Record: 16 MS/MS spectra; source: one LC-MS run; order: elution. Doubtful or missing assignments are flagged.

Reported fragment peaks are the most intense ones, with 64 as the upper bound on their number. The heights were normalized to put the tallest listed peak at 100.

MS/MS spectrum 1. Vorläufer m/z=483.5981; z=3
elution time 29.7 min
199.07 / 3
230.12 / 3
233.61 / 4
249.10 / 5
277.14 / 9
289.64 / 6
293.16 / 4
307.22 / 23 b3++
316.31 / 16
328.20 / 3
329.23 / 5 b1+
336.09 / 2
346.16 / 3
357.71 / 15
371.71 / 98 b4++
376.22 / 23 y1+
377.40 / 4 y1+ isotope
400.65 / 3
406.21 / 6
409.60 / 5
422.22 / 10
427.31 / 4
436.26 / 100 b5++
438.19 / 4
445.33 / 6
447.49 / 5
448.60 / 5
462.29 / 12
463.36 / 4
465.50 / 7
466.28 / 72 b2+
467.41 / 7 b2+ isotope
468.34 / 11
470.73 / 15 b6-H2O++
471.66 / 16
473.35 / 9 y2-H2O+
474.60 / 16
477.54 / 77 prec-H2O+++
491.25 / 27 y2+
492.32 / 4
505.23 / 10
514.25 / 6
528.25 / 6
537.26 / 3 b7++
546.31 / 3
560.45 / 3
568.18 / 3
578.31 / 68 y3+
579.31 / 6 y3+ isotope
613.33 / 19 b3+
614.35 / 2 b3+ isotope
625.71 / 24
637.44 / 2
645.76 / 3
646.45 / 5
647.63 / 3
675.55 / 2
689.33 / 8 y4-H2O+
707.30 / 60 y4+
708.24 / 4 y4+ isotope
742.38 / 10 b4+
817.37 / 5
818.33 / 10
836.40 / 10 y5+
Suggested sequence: [+229.1629]-VHFEESS[+27.9949]K[+229.1629]
Estimated probability: 0.60
Next best: [+229.1629]-VHFEES[+27.9949]SK[+229.1629] 0.25

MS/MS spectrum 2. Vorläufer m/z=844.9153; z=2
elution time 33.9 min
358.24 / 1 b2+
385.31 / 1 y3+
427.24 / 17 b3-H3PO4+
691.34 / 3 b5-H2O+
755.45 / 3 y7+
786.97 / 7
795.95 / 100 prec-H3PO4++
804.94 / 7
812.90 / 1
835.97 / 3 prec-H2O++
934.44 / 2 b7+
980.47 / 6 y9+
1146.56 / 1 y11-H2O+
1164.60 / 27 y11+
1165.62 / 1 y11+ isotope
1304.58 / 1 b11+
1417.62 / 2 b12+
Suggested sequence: [+229.1629]-AGS[+79.9663]PSPQPSGELPR
Estimated probability: 0.90

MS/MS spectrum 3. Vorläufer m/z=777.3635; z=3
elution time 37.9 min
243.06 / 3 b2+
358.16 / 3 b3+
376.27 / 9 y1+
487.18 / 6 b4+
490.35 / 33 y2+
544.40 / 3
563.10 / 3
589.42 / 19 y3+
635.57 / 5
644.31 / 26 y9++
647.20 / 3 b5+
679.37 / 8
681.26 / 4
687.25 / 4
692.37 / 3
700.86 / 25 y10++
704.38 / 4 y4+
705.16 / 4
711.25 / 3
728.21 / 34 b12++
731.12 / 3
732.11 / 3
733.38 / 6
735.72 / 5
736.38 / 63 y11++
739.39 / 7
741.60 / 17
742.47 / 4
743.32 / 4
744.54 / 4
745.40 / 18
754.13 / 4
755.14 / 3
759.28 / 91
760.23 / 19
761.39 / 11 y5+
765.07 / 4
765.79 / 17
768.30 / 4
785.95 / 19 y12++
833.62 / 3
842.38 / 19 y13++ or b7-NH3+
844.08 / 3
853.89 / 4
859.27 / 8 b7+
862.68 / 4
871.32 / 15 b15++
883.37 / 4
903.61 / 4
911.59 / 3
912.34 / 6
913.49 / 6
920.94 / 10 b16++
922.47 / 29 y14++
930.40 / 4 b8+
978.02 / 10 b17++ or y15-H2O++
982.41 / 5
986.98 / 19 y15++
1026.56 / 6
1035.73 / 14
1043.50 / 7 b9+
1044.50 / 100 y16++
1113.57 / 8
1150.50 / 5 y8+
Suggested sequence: NQDEC[+57.0215]IVALHDC[+57.0215]NGDVNK[+229.1629]
Estimated probability: 0.99

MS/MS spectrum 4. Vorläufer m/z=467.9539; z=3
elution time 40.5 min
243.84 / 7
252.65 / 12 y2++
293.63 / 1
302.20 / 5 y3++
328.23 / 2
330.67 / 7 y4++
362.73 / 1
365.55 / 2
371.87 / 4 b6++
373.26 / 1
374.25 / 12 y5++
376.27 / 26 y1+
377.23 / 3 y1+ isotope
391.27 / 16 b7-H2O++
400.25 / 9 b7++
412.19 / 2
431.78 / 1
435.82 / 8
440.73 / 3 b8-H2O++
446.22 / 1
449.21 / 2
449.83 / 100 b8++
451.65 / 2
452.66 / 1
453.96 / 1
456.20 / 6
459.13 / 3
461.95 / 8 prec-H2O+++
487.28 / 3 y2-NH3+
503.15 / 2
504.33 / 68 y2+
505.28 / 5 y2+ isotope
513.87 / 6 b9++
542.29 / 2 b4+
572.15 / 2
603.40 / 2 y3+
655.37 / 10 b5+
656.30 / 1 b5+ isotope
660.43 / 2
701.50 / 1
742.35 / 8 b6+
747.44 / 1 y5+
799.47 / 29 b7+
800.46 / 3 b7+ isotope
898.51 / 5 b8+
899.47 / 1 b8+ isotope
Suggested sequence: [+229.1629]-PSGAISGVQK[+229.1629]
Estimated probability: 0.99

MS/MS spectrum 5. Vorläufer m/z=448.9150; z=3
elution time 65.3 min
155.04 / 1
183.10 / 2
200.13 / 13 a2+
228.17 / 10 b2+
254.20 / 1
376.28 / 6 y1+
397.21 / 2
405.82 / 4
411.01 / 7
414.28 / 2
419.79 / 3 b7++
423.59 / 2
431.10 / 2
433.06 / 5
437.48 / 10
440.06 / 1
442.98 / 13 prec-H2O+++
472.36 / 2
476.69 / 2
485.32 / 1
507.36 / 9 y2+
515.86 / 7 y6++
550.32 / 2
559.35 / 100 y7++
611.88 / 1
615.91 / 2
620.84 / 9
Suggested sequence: NLSSHWLMK[+229.1629]
Estimated probability: 0.99

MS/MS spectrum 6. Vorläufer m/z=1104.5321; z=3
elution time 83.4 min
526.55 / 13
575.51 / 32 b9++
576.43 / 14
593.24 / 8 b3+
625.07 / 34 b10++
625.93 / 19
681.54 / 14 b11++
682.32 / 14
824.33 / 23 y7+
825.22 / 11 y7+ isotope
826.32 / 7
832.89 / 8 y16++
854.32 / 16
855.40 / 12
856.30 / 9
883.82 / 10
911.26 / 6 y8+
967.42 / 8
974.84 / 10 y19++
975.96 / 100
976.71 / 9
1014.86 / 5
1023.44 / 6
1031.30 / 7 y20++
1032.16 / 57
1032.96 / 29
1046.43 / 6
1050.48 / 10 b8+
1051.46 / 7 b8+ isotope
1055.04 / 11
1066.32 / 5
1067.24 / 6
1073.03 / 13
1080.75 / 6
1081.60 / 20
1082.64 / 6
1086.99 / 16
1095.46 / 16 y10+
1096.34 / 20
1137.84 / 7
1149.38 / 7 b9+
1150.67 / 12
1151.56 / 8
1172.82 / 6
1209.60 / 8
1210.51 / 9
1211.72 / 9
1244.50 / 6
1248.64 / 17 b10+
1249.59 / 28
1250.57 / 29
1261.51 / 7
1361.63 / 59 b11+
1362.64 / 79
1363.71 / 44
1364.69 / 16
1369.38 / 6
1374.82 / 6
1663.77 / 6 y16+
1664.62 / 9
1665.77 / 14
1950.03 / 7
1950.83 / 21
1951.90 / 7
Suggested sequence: [+229.1629]-M[+15.9949]ESPSDSAVVLPSTPQASANPSSPYTNSSR as its M+2 isotope
Estimated probability: 0.85
Next best: another sequence or form 0.15

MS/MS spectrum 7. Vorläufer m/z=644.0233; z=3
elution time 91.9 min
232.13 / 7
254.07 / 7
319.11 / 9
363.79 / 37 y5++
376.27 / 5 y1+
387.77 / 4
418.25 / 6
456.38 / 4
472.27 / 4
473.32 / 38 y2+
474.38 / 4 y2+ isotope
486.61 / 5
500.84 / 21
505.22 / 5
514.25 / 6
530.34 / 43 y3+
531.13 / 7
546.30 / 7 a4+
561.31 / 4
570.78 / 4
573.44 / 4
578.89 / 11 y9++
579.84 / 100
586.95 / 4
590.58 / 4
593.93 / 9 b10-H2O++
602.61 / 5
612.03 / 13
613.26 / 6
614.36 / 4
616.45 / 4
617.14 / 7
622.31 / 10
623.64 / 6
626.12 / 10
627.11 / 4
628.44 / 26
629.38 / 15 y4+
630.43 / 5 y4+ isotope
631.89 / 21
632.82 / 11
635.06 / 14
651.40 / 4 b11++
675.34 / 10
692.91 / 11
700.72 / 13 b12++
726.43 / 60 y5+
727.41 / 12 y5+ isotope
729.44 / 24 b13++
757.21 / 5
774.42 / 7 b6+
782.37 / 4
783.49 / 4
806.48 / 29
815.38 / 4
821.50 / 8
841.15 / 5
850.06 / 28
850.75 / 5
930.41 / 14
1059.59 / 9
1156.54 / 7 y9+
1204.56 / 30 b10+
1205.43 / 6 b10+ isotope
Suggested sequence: [+229.1629]-SAADSISES[+27.9949]VPVGPK[+229.1629]
Estimated probability: 0.60
Next best: [+229.1629]-SAADSIS[+27.9949]ESVPVGPK[+229.1629] 0.25; another sequence or form 0.15

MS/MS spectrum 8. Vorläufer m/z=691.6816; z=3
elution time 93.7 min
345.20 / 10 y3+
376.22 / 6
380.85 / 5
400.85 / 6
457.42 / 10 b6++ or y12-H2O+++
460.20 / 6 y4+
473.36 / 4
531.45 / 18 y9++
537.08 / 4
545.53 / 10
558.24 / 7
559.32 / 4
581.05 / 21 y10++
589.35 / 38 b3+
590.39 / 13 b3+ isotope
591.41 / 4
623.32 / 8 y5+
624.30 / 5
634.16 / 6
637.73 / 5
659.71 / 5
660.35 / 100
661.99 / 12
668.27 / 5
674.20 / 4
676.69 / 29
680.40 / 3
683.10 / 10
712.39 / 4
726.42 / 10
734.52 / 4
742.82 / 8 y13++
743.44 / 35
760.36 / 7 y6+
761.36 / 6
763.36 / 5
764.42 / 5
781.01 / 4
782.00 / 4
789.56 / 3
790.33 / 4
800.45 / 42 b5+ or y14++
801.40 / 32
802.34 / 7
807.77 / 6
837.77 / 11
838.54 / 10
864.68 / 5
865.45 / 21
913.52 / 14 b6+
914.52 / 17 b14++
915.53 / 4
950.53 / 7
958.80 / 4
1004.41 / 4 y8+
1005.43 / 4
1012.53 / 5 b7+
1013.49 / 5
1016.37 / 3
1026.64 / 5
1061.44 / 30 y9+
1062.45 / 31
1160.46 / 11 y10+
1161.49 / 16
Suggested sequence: [+229.1629]-IMDPNIVGS[+27.9949]EHYDVAR
Estimated probability: 0.85
Next best: another sequence or form 0.15

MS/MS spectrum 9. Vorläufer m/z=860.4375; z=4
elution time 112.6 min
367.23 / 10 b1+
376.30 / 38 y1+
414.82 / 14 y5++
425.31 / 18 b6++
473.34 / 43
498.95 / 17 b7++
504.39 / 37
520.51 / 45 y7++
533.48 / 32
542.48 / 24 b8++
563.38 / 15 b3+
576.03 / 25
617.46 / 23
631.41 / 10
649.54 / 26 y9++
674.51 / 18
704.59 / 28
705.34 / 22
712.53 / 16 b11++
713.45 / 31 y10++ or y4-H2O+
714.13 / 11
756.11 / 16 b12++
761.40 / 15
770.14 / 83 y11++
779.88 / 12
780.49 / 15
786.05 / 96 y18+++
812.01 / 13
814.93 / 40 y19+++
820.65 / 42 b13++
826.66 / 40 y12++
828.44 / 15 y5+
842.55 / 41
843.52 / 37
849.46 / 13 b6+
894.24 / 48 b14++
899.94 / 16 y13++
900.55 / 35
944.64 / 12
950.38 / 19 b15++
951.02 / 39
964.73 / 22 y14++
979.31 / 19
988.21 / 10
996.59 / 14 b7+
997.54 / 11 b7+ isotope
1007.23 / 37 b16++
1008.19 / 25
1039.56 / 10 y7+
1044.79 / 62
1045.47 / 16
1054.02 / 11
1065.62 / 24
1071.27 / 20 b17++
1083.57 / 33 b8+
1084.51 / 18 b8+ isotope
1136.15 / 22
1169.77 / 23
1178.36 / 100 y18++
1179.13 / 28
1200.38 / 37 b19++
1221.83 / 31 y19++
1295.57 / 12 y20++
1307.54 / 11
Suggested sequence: [+229.1629]-HPVTGQFSPENSEFILQEEPNPHMSK[+229.1629] as its M+1 isotope
Estimated probability: 0.90
Next best: [+229.1629]-HPVTGQFSPEN[+0.9840]SEFILQEEPNPHMSK[+229.1629] 0.05

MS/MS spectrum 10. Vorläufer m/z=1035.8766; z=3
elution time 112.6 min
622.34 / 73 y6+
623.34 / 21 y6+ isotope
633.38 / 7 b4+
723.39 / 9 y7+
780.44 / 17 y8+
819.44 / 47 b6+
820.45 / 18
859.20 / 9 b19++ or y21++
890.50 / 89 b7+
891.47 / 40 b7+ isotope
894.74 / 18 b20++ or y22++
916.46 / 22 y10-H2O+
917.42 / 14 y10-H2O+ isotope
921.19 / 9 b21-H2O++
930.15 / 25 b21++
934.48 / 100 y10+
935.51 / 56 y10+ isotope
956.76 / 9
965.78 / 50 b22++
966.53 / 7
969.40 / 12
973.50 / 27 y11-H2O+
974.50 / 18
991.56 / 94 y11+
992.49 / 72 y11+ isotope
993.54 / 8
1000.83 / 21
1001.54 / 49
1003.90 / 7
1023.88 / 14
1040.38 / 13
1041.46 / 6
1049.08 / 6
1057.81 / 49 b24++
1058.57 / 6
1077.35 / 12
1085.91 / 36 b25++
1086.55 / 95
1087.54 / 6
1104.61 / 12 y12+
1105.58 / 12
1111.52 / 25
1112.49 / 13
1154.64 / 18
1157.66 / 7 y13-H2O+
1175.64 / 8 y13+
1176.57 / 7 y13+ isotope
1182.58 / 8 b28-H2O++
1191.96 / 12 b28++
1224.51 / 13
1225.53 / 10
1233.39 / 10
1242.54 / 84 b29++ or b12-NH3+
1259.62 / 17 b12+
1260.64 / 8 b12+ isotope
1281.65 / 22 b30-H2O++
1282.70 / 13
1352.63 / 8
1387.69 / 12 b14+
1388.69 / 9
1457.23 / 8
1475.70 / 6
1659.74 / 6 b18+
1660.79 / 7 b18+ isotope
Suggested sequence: [+229.1629]-AGFQSVAPSGGAGASGGAGAAAALGPGGTPGPPVR as its M+1 isotope
Estimated probability: 0.90

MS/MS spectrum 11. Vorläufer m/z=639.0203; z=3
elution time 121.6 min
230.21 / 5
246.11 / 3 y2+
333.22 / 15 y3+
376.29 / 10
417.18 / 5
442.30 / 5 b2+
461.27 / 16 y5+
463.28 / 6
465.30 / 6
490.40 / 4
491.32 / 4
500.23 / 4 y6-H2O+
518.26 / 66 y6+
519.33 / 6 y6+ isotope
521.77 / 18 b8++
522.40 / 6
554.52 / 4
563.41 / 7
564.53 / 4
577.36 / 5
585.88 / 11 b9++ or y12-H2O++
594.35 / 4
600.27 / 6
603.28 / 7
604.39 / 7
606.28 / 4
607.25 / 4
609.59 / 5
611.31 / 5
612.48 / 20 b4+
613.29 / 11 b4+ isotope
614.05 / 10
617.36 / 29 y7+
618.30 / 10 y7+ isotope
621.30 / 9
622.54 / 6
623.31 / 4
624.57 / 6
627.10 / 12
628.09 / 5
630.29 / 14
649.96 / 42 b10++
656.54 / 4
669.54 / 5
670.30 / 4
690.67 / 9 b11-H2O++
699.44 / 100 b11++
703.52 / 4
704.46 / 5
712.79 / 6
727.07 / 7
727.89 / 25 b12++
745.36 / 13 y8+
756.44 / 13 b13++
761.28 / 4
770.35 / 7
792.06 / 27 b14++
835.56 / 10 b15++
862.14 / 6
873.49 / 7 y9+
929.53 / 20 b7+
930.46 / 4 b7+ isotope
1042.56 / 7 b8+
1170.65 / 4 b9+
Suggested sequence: [+229.1629]-VIGLS[+27.9949]SDLQQVGGASAR
Estimated probability: 0.75
Next best: [+229.1629]-VIGLSS[+27.9949]DLQQVGGASAR 0.15

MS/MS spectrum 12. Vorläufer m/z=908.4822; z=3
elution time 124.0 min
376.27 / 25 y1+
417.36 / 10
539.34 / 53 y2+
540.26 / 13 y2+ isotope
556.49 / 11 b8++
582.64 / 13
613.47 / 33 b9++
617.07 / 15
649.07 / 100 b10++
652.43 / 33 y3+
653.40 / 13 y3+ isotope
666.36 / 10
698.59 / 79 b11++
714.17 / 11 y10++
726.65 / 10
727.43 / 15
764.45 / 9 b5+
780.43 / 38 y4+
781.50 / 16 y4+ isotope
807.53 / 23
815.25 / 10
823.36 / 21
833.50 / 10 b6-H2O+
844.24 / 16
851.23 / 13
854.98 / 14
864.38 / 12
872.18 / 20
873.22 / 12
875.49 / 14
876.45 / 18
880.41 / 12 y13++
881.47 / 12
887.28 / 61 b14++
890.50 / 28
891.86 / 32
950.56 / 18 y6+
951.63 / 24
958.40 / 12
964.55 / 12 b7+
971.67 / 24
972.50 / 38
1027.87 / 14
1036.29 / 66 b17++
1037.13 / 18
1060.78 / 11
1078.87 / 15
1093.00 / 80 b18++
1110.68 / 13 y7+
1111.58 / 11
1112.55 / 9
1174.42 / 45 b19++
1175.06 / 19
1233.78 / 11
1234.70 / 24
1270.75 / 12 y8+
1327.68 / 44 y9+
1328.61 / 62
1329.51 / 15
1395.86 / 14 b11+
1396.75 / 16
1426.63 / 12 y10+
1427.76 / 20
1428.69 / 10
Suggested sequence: [+229.1629]-VIHNASIM[+15.9949]NAVGC[+57.0215]C[+57.0215]GLQLYK[+229.1629] as its M+1 isotope
Estimated probability: 0.50
Next best: [+229.1629]-VIHNASIM[+15.9949]N[+0.9840]AVGC[+57.0215]C[+57.0215]GLQLYK[+229.1629] 0.45

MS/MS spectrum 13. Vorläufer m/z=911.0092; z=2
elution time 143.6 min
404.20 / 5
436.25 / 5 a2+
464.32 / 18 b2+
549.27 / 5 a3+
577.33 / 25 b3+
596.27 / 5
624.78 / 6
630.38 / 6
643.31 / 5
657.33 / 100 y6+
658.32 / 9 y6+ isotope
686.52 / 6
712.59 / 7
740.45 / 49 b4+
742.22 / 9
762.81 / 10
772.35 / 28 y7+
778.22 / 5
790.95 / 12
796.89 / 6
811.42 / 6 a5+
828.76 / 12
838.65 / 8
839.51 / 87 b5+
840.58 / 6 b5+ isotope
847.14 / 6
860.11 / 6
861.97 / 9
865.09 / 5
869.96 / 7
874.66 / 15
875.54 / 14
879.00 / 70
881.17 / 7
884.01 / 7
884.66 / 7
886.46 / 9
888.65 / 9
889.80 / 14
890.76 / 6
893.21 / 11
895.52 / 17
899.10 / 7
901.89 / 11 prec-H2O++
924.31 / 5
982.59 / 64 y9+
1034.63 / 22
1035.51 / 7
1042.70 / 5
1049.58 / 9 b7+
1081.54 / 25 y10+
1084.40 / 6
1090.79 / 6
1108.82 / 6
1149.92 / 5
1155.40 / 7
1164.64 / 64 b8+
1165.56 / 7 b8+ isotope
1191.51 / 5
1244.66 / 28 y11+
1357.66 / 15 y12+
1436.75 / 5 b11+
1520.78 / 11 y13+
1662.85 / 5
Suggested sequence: [+229.1629]-AYLYVPLN[+0.9840]GSQPIR
Estimated probability: 0.99

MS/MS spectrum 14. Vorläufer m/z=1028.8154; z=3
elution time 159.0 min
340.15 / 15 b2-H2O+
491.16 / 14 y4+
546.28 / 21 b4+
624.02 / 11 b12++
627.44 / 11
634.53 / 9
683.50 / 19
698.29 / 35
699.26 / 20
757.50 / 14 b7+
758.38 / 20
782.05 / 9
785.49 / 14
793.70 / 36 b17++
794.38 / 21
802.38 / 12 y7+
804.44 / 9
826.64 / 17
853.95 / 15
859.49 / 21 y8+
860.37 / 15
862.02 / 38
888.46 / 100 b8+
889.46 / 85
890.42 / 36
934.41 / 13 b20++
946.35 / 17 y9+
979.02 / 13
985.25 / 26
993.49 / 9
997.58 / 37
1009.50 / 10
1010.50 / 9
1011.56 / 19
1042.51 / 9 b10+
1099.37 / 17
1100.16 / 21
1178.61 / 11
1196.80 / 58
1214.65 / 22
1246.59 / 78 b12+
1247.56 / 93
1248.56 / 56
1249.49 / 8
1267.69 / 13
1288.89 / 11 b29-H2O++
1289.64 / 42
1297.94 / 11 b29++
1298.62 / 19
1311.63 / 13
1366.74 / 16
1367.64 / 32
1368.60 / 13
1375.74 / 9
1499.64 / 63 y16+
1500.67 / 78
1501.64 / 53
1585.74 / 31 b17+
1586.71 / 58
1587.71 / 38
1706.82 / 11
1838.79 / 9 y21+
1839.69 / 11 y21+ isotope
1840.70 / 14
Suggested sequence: [+229.1629]-AGGMPGGMPGGFPGGGAPPSGGASSGPTIEEVD
Estimated probability: 0.90

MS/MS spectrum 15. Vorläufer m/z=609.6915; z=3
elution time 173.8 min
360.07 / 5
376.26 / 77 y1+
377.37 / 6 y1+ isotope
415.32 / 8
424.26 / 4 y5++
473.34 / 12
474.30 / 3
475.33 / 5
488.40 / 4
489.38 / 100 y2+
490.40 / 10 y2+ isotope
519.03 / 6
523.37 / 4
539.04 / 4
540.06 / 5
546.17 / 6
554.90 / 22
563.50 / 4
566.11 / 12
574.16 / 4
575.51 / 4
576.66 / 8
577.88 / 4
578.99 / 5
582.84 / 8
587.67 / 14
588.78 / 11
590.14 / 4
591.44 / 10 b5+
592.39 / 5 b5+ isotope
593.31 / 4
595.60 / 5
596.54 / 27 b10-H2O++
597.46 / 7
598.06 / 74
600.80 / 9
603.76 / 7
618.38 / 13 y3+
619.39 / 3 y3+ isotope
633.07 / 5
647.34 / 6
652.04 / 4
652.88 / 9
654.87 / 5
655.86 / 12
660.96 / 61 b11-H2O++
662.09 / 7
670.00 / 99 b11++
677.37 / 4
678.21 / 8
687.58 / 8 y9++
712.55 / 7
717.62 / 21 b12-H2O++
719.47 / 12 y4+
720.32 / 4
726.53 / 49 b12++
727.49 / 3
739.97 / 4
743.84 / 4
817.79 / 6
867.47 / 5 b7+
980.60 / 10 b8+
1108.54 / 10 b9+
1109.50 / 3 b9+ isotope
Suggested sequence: LNLLHEFLQTEIK[+229.1629]
Estimated probability: 0.99

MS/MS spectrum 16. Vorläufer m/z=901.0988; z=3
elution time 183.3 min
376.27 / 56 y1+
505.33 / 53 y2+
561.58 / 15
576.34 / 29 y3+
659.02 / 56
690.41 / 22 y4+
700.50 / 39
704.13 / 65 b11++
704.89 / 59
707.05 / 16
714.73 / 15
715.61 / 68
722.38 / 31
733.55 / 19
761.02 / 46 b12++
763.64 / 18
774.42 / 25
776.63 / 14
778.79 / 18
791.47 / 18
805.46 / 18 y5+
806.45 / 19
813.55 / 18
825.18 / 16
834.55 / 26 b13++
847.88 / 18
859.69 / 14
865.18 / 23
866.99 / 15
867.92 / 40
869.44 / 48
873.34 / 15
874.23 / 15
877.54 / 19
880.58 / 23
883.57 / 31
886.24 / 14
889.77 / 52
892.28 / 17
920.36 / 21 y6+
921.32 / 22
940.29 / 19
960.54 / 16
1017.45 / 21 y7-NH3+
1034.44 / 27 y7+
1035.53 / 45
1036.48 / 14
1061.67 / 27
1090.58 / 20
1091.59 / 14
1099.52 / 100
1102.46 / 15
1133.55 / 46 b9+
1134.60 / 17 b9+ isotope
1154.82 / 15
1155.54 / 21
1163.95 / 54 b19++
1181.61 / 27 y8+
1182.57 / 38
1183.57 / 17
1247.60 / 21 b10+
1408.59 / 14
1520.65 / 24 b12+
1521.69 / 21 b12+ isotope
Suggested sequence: [+229.1629]-IN[+0.9840]AGFGDDLNC[+57.0215]IFNDDNAEK[+229.1629]
Estimated probability: 0.85
Next best: another sequence or form 0.15

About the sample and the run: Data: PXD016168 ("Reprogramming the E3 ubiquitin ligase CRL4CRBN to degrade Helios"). The sample under study is from Homo sapiens. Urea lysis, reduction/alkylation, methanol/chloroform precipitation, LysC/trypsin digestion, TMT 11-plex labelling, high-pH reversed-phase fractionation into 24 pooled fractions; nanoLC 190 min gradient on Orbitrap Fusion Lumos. Digestion of the proteins employed trypsin. Instrument: Orbitrap Fusion Lumos (fragmentation by CID). Low-resolution MS/MS; allow 0.5 m/z on fragment masses.